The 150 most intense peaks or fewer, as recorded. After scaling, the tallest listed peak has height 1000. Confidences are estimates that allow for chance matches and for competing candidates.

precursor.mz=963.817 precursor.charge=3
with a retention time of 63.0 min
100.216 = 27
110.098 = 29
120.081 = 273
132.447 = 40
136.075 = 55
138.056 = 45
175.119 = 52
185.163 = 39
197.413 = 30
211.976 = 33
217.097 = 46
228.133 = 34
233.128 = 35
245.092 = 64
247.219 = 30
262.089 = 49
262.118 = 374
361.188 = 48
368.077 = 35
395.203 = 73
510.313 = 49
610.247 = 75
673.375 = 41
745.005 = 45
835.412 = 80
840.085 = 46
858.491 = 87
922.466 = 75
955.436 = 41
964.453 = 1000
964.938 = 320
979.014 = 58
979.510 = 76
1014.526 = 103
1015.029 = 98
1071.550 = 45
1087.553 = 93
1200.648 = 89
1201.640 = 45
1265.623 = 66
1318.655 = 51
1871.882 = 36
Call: FNVGTDDIAIEESNAIINDGKYHVVR, 90%
Chemical formula: C126H197N35O43 | Monoisotopic mass: 2888.4305 Da | Matched intensity: 41% | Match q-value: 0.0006 | Precursor neutral mass: 2888.429 Da
Annotated peaks: 262.118 = b2, 120.081 = imm. F, 1014.526 = y18^2, 1015.029 = y18^2 13C, 1087.553 = y9, 1200.648 = y10, 858.491 = y7, 979.510 = y17^2 13C, 922.466 = y16^2, 245.092 = b2-NH3, 979.014 = y17^2, 136.075 = imm. Y, 175.119 = y1, 510.313 = y4, 361.188 = b3, 673.375 = y5, 228.133 = internal-IN

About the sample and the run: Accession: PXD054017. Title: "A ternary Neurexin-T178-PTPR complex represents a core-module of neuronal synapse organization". The study covers Mus musculus and Rattus norvegicus. The digestion used trypsin.